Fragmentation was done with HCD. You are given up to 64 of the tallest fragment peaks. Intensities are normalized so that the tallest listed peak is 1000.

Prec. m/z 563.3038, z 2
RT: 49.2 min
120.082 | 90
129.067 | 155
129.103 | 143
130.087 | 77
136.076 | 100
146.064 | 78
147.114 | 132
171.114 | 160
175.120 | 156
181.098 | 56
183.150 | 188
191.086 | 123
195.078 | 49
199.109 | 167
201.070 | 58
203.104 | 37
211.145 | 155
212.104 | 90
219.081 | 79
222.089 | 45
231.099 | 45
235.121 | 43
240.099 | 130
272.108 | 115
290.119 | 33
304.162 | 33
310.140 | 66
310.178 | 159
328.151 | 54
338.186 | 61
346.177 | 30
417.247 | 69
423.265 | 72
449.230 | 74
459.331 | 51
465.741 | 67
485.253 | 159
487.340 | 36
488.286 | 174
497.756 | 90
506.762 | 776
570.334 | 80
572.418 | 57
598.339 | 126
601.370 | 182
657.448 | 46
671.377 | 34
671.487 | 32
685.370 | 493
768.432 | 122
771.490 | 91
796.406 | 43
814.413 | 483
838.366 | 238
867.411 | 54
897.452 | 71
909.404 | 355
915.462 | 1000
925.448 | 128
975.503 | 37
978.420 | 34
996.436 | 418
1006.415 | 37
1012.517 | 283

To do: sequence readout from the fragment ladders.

With m/z 563.3038 and charge 2+, the precursor has a neutral mass of 1124.593 Da.

y series (read from the C-terminus; start 19.018, water plus a proton):
y1 175.120: +156.102 = R
y2 338.186: +163.066 = Y
y3 485.253: +147.067 = F
y4 598.339: +113.086 = L/I
y5 685.370: +87.031 = S
y6 814.413: +129.043 = E
y7 915.462: +101.049 = T
y8 1012.517: +97.055 = P
Difference between MH+ and the last y ion: 113.08 = L/I

Result: LPTESLFYR, 1124.587 Da (calculated). Note that the steps do not separate L from I.

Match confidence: almost certain, 99%
Identified fragments: F immonium 120.08, Y immonium 136.08, internal-PT-CO 171.11, y1 175.12, internal-PT-H2O 181.10, a2 183.15, internal-PT 199.11, internal-TE-CO 203.10, b2 211.15, internal-TE 231.10, internal-PTE-H2O 310.14, internal-PTE 328.15, y2 338.19, y7-H2O++ 449.23, y3 485.25, y8-H2O++ 497.76, y8++ 506.76, y4 598.34, y5 685.37, y6-H2O 796.41, y6 814.41, y7-H2O 897.45, y7 915.46, y8 1012.52